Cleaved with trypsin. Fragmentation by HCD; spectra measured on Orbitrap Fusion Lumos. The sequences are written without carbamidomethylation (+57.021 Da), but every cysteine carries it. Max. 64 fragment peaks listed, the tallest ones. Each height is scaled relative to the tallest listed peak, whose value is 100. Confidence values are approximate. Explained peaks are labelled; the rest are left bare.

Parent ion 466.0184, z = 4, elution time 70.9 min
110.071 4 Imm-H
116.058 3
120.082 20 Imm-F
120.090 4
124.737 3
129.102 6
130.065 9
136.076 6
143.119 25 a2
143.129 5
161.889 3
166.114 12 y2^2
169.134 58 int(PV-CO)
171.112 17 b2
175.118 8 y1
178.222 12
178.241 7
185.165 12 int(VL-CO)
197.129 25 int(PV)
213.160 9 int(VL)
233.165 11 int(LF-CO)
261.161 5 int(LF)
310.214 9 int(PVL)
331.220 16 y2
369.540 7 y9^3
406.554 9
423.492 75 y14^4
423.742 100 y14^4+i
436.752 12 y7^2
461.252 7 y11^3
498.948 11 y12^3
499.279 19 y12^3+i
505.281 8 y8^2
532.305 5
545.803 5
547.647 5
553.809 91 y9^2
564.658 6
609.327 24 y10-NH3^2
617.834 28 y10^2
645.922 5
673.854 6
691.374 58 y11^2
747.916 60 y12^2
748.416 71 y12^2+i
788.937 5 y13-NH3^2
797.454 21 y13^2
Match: VAPVLFQPHLEALDRR
Assignment confidence: very strong
Modified residues: none
Calculated monoisotopic mass: 1860.0370 Da
Intensity explained: 89%
Measured neutral mass: 1860.044 Da